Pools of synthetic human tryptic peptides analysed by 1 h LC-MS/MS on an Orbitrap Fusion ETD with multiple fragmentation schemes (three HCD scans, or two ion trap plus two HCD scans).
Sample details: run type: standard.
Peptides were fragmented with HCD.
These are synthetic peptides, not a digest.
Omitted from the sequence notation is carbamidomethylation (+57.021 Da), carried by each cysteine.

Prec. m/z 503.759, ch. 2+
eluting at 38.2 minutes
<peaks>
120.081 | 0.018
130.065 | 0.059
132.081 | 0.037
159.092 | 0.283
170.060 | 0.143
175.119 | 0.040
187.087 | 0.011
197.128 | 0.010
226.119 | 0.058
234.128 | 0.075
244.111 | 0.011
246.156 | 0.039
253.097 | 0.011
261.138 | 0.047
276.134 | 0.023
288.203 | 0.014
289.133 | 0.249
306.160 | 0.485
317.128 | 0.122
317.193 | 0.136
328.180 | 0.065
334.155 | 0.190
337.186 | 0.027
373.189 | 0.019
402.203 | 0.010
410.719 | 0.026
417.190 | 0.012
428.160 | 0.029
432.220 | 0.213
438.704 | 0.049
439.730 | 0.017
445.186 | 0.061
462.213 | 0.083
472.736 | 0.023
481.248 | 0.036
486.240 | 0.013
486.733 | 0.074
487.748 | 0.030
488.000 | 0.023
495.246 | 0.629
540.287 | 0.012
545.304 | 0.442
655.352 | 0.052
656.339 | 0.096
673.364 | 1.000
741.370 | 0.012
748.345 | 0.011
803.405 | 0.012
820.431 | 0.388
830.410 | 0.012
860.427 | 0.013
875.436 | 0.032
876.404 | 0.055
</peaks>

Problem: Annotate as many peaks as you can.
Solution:
175.119: y1 +R
246.156: y2 +A
317.193: y3 +A
432.220: y4 +D
545.304: y5 +I
673.364: y6 +Q
337.186: y6^2
820.431: y7 +F
410.719: y7^2
334.155: b2 +WF
462.213: b3 +Q
655.352: y6-H2O
656.339: y6-NH3
328.180: y6-H2O^2
803.405: y7-NH3
402.203: y7-NH3^2
445.186: b3-NH3
306.160: a2
495.246: parent-NH3^2
276.134: internal FQ
120.081: imm(F)
159.092: imm(W)

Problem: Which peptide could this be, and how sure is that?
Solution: WFQIDAAR - 99%

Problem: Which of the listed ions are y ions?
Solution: y1, y2, y3, y4, y5, y6 and y7.

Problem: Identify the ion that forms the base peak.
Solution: The annotation at m/z 673.364 is y6, which stands for the last 6 residues (QIDAAR), charge 1+.

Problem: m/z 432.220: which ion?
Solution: The signal at m/z 432.220 is annotated y4: the last 4 residues (DAAR), charge 1+.

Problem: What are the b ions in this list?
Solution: b2 and b3.